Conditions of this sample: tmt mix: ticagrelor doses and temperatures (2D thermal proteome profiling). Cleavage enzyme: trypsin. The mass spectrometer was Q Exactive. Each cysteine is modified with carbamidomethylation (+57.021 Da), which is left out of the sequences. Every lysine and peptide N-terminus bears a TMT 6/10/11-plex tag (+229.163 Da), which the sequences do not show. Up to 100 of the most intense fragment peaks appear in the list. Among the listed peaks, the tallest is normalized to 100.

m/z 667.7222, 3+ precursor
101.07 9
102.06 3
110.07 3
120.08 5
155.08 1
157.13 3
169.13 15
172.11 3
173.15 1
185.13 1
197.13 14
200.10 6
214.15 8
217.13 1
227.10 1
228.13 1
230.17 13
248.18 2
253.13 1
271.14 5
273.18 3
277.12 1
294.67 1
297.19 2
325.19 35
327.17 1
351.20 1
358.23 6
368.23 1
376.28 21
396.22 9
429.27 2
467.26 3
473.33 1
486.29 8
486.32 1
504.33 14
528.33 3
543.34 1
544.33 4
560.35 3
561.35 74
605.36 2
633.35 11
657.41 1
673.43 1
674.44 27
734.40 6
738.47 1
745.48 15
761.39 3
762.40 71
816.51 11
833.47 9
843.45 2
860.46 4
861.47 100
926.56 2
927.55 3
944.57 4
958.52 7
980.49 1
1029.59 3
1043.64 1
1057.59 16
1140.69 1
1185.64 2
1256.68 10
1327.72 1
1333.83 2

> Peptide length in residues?
The peptide is 14 residues long.

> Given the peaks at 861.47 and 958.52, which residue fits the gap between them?
The observed gap, 97.05, agrees with the residue mass of proline (P), 97.05.

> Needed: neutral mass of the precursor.
Applying (m/z − 1.00728) × 3 yields 2000.145 Da.

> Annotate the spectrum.
y_1 376.28
y_2 504.33
y_3 561.35
y_4 674.44
y_5 745.48
y_6 816.51
y_7 944.57
y_8 1043.64
y_9 1140.69
b_1 358.23
b_2 486.29
b_3 633.35
b_4 762.40
b_5 861.47
b_6 958.52
b_7 1057.59
b_8 1185.64
b_9 1256.68
b_10 1327.72
y_2-H2O 486.32
y_3-H2O 543.34
y_3-NH3 544.33
y_4-NH3 657.41
y_7-NH3 927.55
b_5-H2O 843.45
a_3 605.36
a_4 734.40
a_5 833.47
a_7 1029.59
internal-AI-CO 157.13
internal-VP-CO 169.13
internal-QA-CO 172.11
internal-AI 185.13
internal-VP 197.13
internal-QA 200.10
internal-VQ 228.13
internal-QAA 271.14
internal-FE 277.12
internal-PVQ 325.19
internal-PVQA 396.22
internal-PVQAA 467.26
immonium Q 101.07
immonium E 102.06
immonium F 120.08
cleaved tag 230.17

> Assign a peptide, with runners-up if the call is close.
1. QQFEVPVQAAIGQK, very high, 99%

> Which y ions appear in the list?
y1, y2, y3, y4, y5, y6, y7, y8 and y9.

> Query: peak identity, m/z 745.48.
At m/z 745.48: y_5, corresponding to the last 5 residues (AIGQK), charge 1+.

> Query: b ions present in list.
b1, b2, b3, b4, b5, b6, b7, b8, b9 and b10.